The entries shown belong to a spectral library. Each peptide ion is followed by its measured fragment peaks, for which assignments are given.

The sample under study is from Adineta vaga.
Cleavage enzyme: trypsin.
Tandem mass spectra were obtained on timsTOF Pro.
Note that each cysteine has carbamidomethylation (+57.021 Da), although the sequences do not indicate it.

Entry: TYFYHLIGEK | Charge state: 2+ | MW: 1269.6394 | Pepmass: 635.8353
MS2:
237.123 (I=18) a2+
254.112 (I=11)
265.117 (I=7) b2+
272.124 (I=5)
273.129 (I=6)
290.136 (I=4)
301.130 (I=3)
317.126 (I=16)
318.144 (I=4)
333.178 (I=5) y3+
348.704 (I=3) y6++
356.146 (I=4)
358.210 (I=5)
364.188 (I=5)
386.151 (I=5)
390.172 (I=3)
391.200 (I=9)
397.684 (I=4)
409.208 (I=4)
412.187 (I=6) b3+
414.215 (I=4) YHL internal
419.189 (I=8)
420.230 (I=5)
421.232 (I=8) y7-H2O++
430.237 (I=3) y7++
437.208 (I=6)
446.263 (I=6) y4+
448.196 (I=13) FYH internal
457.220 (I=3)
462.268 (I=9)
477.161 (I=3)
494.234 (I=3)
497.745 (I=5)
503.773 (I=14) y8++
514.265 (I=3)
522.290 (I=5)
529.297 (I=3)
533.307 (I=12)
534.225 (I=3)
535.744 (I=3)
550.295 (I=6)
551.269 (I=6)
552.275 (I=6)
559.347 (I=8) y5+
561.286 (I=8) FYHL internal
572.257 (I=4)
575.251 (I=3) b4+
579.771 (I=5)
585.305 (I=16) y9++
585.799 (I=4)
586.334 (I=9)
587.841 (I=10)
604.816 (I=3)
617.818 (I=3)
622.307 (I=4)
623.312 (I=5)
624.299 (I=3)
626.314 (I=3)
626.815 (I=5) precursor-H2O++
626.837 (I=4)
657.299 (I=5)
674.368 (I=7)
685.357 (I=6)
693.339 (I=19)
696.315 (I=3)
696.403 (I=25) y6+
698.411 (I=4)
704.385 (I=4)
708.392 (I=13)
712.308 (I=9) b5+
719.308 (I=3)
721.384 (I=100)
723.401 (I=3)
724.346 (I=3)
731.387 (I=4)
741.336 (I=3)
792.410 (I=4)
793.410 (I=11)
794.362 (I=12)
795.387 (I=6)
797.397 (I=7) a6+
812.372 (I=4)
825.396 (I=5) b6+
833.440 (I=6)
834.420 (I=4)
834.468 (I=60)
859.469 (I=30) y7+
918.528 (I=14)
952.442 (I=11)
953.440 (I=15)
954.442 (I=19)
981.534 (I=17)
988.524 (I=3) y8-H2O+
995.489 (I=5) b8+
996.506 (I=3)
1006.533 (I=34) y8+
1050.560 (I=7)
1054.484 (I=4)
1068.566 (I=30)
1109.537 (I=4)
Certainty: 0.90

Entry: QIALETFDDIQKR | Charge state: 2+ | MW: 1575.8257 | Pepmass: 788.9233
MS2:
197.139 (I=4)
214.155 (I=14) a2+
242.152 (I=8) b2+
275.178 (I=3)
295.177 (I=4) b3-H2O+
296.161 (I=4) b3-NH3+
313.187 (I=12) b3+
333.178 (I=3)
344.186 (I=4)
359.171 (I=3)
361.159 (I=3)
361.220 (I=4)
365.260 (I=3)
381.261 (I=2)
384.207 (I=3)
398.288 (I=5)
409.243 (I=4) b4-NH3+
410.273 (I=3)
426.275 (I=8) b4+
427.270 (I=2)
428.291 (I=8)
431.276 (I=4) y3+
431.288 (I=3)
432.234 (I=4)
438.247 (I=3)
444.284 (I=3)
472.256 (I=4)
473.247 (I=7)
482.287 (I=2)
512.273 (I=6)
527.318 (I=4) a5+
537.760 (I=3)
538.289 (I=10) b5-NH3+
544.358 (I=10) y4+
550.752 (I=3)
555.317 (I=6) b5+
557.307 (I=4)
557.331 (I=5)
558.278 (I=4)
601.301 (I=6)
602.251 (I=3)
603.791 (I=2)
624.330 (I=3)
624.349 (I=3)
632.834 (I=4) y10++
633.327 (I=3)
639.352 (I=3)
643.359 (I=3)
645.849 (I=3)
646.366 (I=3)
648.317 (I=7)
650.330 (I=3)
659.341 (I=3) y11-H2O++
659.386 (I=15) y5+
660.352 (I=3)
668.348 (I=20) y11++
673.339 (I=3)
690.833 (I=24)
703.285 (I=4)
707.855 (I=3)
709.403 (I=3)
724.891 (I=3) y12++
725.391 (I=3) y12++ iso1
732.894 (I=15)
761.423 (I=3)
764.321 (I=3)
768.417 (I=3)
771.407 (I=10)
771.909 (I=11)
772.409 (I=15)
773.822 (I=3)
774.414 (I=20) y6+
775.881 (I=3)
779.914 (I=49) precursor-H2O++
780.416 (I=100) precursor-NH3++
780.871 (I=3)
781.906 (I=3)
782.377 (I=7)
790.892 (I=62)
791.878 (I=4)
827.396 (I=4)
835.396 (I=3)
891.459 (I=2)
910.413 (I=4)
921.459 (I=6)
921.479 (I=23) y7+
941.494 (I=3)
942.485 (I=3)
1022.529 (I=36) y8+
1024.444 (I=10)
1133.560 (I=4) y9-H2O+
1135.562 (I=4)
1151.566 (I=42) y9+
1153.487 (I=13)
1252.552 (I=10)
1264.650 (I=20) y10+
1319.656 (I=3)
1319.677 (I=3)
1335.691 (I=16) y11+
1380.652 (I=3)
Certainty: 0.99

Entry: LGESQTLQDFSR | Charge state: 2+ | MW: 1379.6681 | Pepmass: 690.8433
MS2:
256.090 (I=3)
262.150 (I=6) y2+
272.161 (I=2) a3+
274.102 (I=2) GES internal
299.136 (I=4) SQT-H2O internal
300.156 (I=16) b3+
311.172 (I=2)
317.146 (I=2) SQT internal
327.129 (I=2)
342.164 (I=3)
369.179 (I=11) b4-H2O+
384.151 (I=4)
386.203 (I=6)
387.189 (I=12) b4+
402.163 (I=4) GESQ internal
404.214 (I=6)
409.221 (I=24) y3+
410.168 (I=3)
412.223 (I=3)
413.233 (I=3)
428.178 (I=3)
430.233 (I=2) SQTL internal
446.188 (I=3) ESQT internal
452.217 (I=2)
458.229 (I=2)
470.226 (I=2)
479.226 (I=4)
480.213 (I=5)
480.235 (I=3)
485.200 (I=2)
487.251 (I=3) a5+
488.750 (I=4) y8-H2O++
497.237 (I=8) b5-H2O+
497.752 (I=4) y8++
498.231 (I=5)
506.231 (I=2) y4-H2O+
515.246 (I=12) b5+
523.255 (I=2)
523.750 (I=4)
524.247 (I=44) y4+
532.264 (I=7) y9-H2O++
532.762 (I=8) y9-H2O++ iso1
541.265 (I=10) y9++
553.262 (I=3)
559.273 (I=2)
563.250 (I=2)
570.289 (I=2)
571.274 (I=3)
579.764 (I=2)
580.271 (I=4)
581.257 (I=6)
587.779 (I=2)
588.290 (I=7)
596.783 (I=5) y10-H2O++
598.283 (I=15) b6-H2O+
599.268 (I=7) b6-NH3+
599.295 (I=3)
600.279 (I=4)
606.292 (I=3)
616.294 (I=14) b6+
616.784 (I=6)
625.296 (I=10) y11-H2O++
634.299 (I=5) y11++
635.284 (I=15) y5-NH3+
636.275 (I=3)
637.293 (I=2)
652.306 (I=88) y5+
672.829 (I=2)
673.324 (I=8)
681.837 (I=24) precursor-H2O++
683.370 (I=2)
684.367 (I=3)
693.356 (I=2)
694.356 (I=3)
701.382 (I=5) a7+
711.369 (I=6) b7-H2O+
712.358 (I=9) b7-NH3+
729.383 (I=8) b7+
746.406 (I=3)
748.364 (I=4) y6-NH3+
765.388 (I=64) y6+
822.404 (I=3)
848.422 (I=7) y7-H2O+
857.437 (I=3) b8+
866.377 (I=2)
866.398 (I=2)
866.437 (I=100) y7+
959.464 (I=2)
972.459 (I=5) b9+
976.479 (I=3) y8-H2O+
977.479 (I=15) y8-NH3+
978.466 (I=6)
994.494 (I=33) y8+
1046.493 (I=2)
1063.516 (I=5) y9-H2O+
1064.507 (I=8) y9-NH3+
1081.523 (I=36) y9+
1210.574 (I=6) y10+
1250.569 (I=4) y11-NH3+
1267.595 (I=14) y11+
Certainty: 0.99

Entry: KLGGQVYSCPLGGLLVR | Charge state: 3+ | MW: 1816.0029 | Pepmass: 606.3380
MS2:
251.105 (I=3) YS internal
292.179 (I=2) b6++
325.191 (I=2)
342.174 (I=2) GGQV internal
351.207 (I=2)
360.728 (I=2)
371.180 (I=3)
376.707 (I=3)
384.708 (I=2)
412.288 (I=2)
412.772 (I=14) y8++
413.270 (I=14) y8++ iso1
413.290 (I=2)
417.238 (I=9)
443.237 (I=2)
470.200 (I=3)
478.777 (I=3)
483.247 (I=3)
484.272 (I=2) y9-NH3++
484.287 (I=2) b5+
484.303 (I=2)
488.742 (I=2)
497.237 (I=2) b9++
497.747 (I=2)
497.772 (I=2)
499.217 (I=2)
499.232 (I=2)
500.365 (I=4) y4+
501.223 (I=2)
518.248 (I=3)
530.345 (I=2)
531.771 (I=2)
555.364 (I=4) a6+
557.381 (I=23) y5+
557.749 (I=3)
558.570 (I=2)
563.269 (I=3)
568.754 (I=2)
574.243 (I=2)
578.259 (I=3)
580.276 (I=2)
583.331 (I=2)
583.358 (I=43) b6+
588.817 (I=3)
592.581 (I=3)
592.597 (I=3)
595.846 (I=2)
600.296 (I=3)
601.247 (I=2)
614.334 (I=2)
614.399 (I=100) y6+
614.428 (I=3)
616.349 (I=2)
616.398 (I=3)
631.304 (I=2)
637.275 (I=2)
647.330 (I=2)
658.742 (I=2)
662.246 (I=3)
672.256 (I=3)
696.354 (I=2)
706.740 (I=2)
715.390 (I=2)
716.282 (I=2)
722.355 (I=3)
724.823 (I=2)
727.481 (I=22) y7+
744.272 (I=3)
744.341 (I=2)
744.393 (I=2)
746.418 (I=23) b7+
749.837 (I=2)
752.046 (I=3)
776.405 (I=3)
777.305 (I=2)
782.868 (I=3)
803.705 (I=2)
806.317 (I=2)
806.458 (I=3)
813.412 (I=2)
815.414 (I=2)
815.440 (I=11) b8-H2O+
815.461 (I=4)
824.536 (I=71) y8+
826.534 (I=11)
832.467 (I=4)
833.454 (I=24) b8+
851.472 (I=2)
851.490 (I=2)
866.444 (I=2)
902.466 (I=10)
903.480 (I=4)
965.479 (I=2)
984.558 (I=4) y9+
986.583 (I=3)
993.482 (I=33) b9+
995.511 (I=3)
1061.529 (I=2)
1071.592 (I=6) y10+
1071.632 (I=2)
Certainty: 0.90

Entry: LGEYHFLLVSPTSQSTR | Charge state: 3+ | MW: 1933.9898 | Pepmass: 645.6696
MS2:
362.173 (I=9)
363.201 (I=11) y3+
364.145 (I=12)
374.683 (I=15)
387.181 (I=11)
409.210 (I=10)
416.717 (I=13)
416.734 (I=11)
424.100 (I=15)
450.753 (I=11)
463.217 (I=9) b4+
473.769 (I=9)
487.259 (I=8) b8++
491.261 (I=14) y4+
521.715 (I=13)
526.722 (I=12)
535.290 (I=12)
540.683 (I=14)
541.214 (I=12)
545.265 (I=10)
548.252 (I=10)
565.274 (I=13)
577.237 (I=11) EYHF internal
578.293 (I=36) y5+
580.322 (I=8) b10++
580.811 (I=8)
581.305 (I=13)
601.286 (I=10)
601.955 (I=13)
602.279 (I=8) PTSQST internal
607.298 (I=12)
611.281 (I=8)
618.285 (I=18)
625.194 (I=13)
630.220 (I=15)
630.834 (I=8)
634.003 (I=12)
634.294 (I=10)
635.310 (I=9)
639.994 (I=11) precursor-NH3+++
640.665 (I=12)
641.758 (I=10)
647.314 (I=16)
652.278 (I=13)
654.306 (I=8)
679.336 (I=46) y6+
684.810 (I=14)
690.328 (I=7)
693.342 (I=8)
702.339 (I=9)
704.338 (I=8)
729.316 (I=11)
730.358 (I=15)
732.856 (I=7)
746.824 (I=15)
747.345 (I=10) b6+
762.313 (I=9)
774.839 (I=24)
776.336 (I=8)
776.388 (I=45) y7+
777.404 (I=14)
777.845 (I=31)
788.388 (I=10)
801.893 (I=10)
805.429 (I=13)
810.418 (I=9)
822.862 (I=9)
832.441 (I=11) a7+
839.383 (I=48)
840.924 (I=7)
845.400 (I=9)
845.417 (I=9) y8-H2O+
860.432 (I=100) b7+
863.422 (I=20) y8+
863.466 (I=9)
869.937 (I=20)
884.409 (I=9)
884.951 (I=8)
885.424 (I=9)
886.401 (I=12)
895.914 (I=10)
899.409 (I=9)
902.424 (I=11)
910.954 (I=11)
911.960 (I=12)
912.463 (I=19)
927.394 (I=9)
947.481 (I=7)
959.506 (I=8)
962.493 (I=32) y9+
966.509 (I=9)
970.470 (I=7)
971.508 (I=7)
973.515 (I=20) b8+
994.450 (I=8)
1027.561 (I=7)
1072.529 (I=11)
1073.605 (I=7)
1142.605 (I=8)
1235.535 (I=7)
Certainty: 0.99